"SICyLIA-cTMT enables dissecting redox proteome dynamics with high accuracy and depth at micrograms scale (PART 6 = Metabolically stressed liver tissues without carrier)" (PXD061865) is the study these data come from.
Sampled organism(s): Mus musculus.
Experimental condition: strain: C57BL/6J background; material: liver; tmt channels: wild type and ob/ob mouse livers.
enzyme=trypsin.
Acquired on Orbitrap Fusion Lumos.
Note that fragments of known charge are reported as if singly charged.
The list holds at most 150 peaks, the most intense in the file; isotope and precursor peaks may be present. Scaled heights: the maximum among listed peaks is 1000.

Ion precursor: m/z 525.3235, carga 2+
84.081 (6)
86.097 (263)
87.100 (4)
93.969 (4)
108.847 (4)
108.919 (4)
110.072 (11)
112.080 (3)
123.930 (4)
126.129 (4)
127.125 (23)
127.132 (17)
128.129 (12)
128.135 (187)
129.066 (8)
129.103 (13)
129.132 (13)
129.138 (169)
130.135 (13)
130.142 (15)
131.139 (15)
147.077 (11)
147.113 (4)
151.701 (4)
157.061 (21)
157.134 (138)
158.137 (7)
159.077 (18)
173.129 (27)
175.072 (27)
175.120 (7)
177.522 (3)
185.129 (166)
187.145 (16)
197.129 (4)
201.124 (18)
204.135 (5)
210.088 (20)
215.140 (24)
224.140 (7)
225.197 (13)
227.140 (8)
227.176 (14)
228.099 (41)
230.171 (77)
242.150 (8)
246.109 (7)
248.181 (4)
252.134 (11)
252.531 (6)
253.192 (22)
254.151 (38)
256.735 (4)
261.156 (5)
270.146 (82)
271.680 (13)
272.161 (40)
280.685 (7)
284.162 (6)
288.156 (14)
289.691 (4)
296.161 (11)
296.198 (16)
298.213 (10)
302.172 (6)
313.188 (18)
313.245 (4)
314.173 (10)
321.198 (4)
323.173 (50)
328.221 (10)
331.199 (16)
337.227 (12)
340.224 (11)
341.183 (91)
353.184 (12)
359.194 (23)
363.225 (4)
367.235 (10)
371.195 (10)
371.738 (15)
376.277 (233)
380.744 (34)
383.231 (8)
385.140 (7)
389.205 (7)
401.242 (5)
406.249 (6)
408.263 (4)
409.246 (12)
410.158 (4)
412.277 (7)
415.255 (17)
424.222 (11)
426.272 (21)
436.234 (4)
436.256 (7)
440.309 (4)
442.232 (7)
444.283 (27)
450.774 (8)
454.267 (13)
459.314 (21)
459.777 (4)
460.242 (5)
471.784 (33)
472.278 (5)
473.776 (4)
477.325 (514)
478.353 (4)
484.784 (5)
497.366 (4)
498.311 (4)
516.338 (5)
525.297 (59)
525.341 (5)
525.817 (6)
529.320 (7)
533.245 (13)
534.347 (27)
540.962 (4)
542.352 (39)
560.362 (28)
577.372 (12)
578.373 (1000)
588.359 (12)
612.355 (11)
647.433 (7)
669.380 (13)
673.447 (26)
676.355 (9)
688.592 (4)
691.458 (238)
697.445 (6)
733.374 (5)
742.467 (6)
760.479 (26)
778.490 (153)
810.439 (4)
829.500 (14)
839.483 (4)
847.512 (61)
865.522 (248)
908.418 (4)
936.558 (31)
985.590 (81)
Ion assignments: 376.277 (y1 +K[+229.1629]), 477.325 (y2 +T), 578.373 (y3 +T), 691.458 (y4 +L), 778.490 (y5 +S), 865.522 (y6 +S), 936.558 (y7 +A), 185.129 (b2 +LA), 272.161 (b3 +S), 359.194 (b4 +S), 472.278 (b5 +L), 459.314 (y2-H2O), 560.362 (y3-H2O), 673.447 (y4-H2O), 337.227 (y4-H2O++), 760.479 (y5-H2O), 380.744 (y5-H2O++), 847.512 (y6-H2O), 459.777 (y7-H2O++), 254.151 (b3-H2O), 341.183 (b4-H2O), 454.267 (b5-H2O), 157.134 (a2), 331.199 (a4), 444.283 (a5), 147.077 (internal-SS-CO), 157.061 (internal-SS-H2O), 159.077 (internal-AS), 173.129 (internal-SL-CO), 175.072 (internal-SS), 187.145 (internal-LT-CO), 197.129 (internal-LT-H2O), 201.124 (internal-SL), 215.140 (internal-LT), 228.099 (internal-ASS-H2O), 246.109 (internal-ASS), 270.146 (internal-SSL-H2O), 284.162 (internal-SLT-H2O), 288.156 (internal-SSL), 302.172 (internal-SLT), 389.205 (internal-SSLT), 86.097 (immonium L/I), 230.171 (tag ion), 126.129 (reporter ion), 127.125 (reporter ion), 127.132 (reporter ion), 128.129 (reporter ion), 128.135 (reporter ion), 129.132 (reporter ion), 129.138 (reporter ion), 130.135 (reporter ion), 130.142 (reporter ion), 131.139 (reporter ion), 87.100 (immonium L/I M+1), 158.137 (a2 M+1)
Assignment: LASSLTTK[+229.1629]
Confidence: 99%
Calculated mass: 1048.6331 Da | Intensity explained: 82% | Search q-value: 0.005 | Organism: Mus musculus | Order not shown by the fragments: none